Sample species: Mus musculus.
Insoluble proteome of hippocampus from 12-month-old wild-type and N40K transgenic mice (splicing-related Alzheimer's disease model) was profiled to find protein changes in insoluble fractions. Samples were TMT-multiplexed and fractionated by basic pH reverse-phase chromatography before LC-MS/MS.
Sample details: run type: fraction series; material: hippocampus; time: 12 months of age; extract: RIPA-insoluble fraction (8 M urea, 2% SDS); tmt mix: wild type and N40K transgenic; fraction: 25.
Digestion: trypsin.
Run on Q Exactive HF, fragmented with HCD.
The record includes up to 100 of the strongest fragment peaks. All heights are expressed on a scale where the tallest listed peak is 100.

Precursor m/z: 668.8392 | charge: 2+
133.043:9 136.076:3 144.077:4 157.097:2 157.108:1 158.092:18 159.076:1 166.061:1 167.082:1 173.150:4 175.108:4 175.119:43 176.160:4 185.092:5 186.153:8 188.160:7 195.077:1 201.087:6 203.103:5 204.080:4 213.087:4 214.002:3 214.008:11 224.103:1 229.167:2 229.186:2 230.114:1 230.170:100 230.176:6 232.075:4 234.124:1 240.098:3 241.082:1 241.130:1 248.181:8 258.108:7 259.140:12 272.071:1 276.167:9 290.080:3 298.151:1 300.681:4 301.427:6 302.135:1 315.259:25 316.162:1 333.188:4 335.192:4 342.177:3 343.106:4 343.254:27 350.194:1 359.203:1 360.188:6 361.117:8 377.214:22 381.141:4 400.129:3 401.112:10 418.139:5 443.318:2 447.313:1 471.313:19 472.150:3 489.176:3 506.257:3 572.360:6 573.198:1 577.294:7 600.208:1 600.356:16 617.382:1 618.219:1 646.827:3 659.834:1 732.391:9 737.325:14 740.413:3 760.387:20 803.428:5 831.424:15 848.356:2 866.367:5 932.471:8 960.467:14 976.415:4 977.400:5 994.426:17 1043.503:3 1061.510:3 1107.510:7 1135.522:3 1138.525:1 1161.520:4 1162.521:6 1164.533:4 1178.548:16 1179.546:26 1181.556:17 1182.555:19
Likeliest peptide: [TMT6plex]-IQEC[Carbamidomethyl]AETTR (high, 99%)
Molecular formula: C51[13C]4H94N15[15N]O20S; Theoretical neutral mass: 1335.6656 Da; Precursor error: -1.3 ppm; Source protein: VPS10 domain-containing receptor SorCS3 (Sorcs3, Q8VI51); Species: Mus musculus; Neutral mass: 1335.664 Da
Peaks accounted for:
230.170  whole tag
175.119  y1
343.254  b1
315.259  a1
377.214  y3
760.387  b4
471.313  b2
158.092  y1-NH3
994.426  y8
600.356  b3
831.424  b5
737.325  y6
960.467  b6
259.140  y2-NH3
133.043  imm. C(cam)
732.391  a4
276.167  y2
361.117  int(EC[Carbamidomethyl]A)
932.471  a6
258.108  int(QE)
577.294  y5
360.188  y3-NH3
201.087  int(AE)
572.360  a3
866.367  y7
977.400  y8-NH3
803.428  a5
418.139  int(QEC[Carbamidomethyl])
203.103  int(TT)
185.092  int(TT-H2O)
175.108  int(TT-CO)
232.075  int(C[Carbamidomethyl]A)
343.106  int(EC[Carbamidomethyl]A-H2O)
976.415  y8-H2O
204.080  int(C[Carbamidomethyl]A-CO)
1043.503  b7-H2O
506.257  y4
290.080  int(EC[Carbamidomethyl])
489.176  int(QEC[Carbamidomethyl]A)
1061.510  b7
400.129  int(QEC[Carbamidomethyl]-H2O)
240.098  int(QE-H2O)
443.318  a2
848.356  y7-H2O
230.114  int(QE-CO)
659.834  prec-H2O^2
302.135  int(AET)
359.203  y3-H2O
272.071  int(EC[Carbamidomethyl]-H2O)
157.108  y1-H2O